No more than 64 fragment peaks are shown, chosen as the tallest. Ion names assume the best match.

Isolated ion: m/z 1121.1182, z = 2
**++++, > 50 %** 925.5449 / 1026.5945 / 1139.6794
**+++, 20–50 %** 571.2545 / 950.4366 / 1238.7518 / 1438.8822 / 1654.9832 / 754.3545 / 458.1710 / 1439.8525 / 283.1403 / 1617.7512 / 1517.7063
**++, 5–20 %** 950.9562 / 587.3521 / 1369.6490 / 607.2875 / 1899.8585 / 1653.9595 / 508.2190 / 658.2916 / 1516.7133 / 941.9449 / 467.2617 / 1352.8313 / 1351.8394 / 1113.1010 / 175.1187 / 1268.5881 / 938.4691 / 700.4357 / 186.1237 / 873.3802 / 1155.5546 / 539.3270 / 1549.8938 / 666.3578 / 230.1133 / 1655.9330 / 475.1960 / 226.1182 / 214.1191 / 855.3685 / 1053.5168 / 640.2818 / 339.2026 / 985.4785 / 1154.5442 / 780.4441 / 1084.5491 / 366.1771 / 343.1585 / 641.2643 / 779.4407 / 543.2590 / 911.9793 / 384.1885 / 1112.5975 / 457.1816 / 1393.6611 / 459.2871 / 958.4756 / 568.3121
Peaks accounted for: {"459.29": "y4", "587.35": "y5", "700.44": "y6", "925.54": "y8", "1026.59": "y9", "1139.68": "y10", "1238.75": "y11", "1351.84": "y12", "1438.88": "y13", "1653.96": "y15", "230.11": "b2", "475.20": "b4", "1549.89": "y14-17", "457.18": "b4-18", "458.17": "b4-17", "571.25": "b5-17", "658.29": "b6-17", "873.38": "b8-17", "985.48": "b9-18", "1084.55": "b10-18", "1112.60": "precursor-17^2", "226.12": "PQ internal", "339.20": "PQL internal", "467.26": "PQLQ internal", "666.36": "PQLQQA internal", "1352.83": "y12 iso1"}
Rank 1: QTMNLSQSLVITPQLQQAIK, 0.99
Elemental formula: C97H169N27O31S; Mass error: +0.9 ppm; Share of listed intensity explained: 53%; Backbone bonds with an ion: 12 of 19; Residues whose order the peaks leave open: Q1-T2, M3-N4, S6-Q7, P13-Q14, Q17-K20

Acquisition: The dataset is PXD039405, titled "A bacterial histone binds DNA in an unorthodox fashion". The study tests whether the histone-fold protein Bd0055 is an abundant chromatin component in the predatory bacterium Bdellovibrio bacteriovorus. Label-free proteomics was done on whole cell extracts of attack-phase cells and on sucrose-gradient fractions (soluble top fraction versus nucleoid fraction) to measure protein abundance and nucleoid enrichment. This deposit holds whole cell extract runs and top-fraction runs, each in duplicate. Recorded for this sample: organism: Bdellovibrio bacteriovorus; material: cells; extract: whole cell extract; method: Q Exactive, HCD, 120 min gradient. Peptides were produced with trypsin as the protease. Precursor fragmentation: HCD.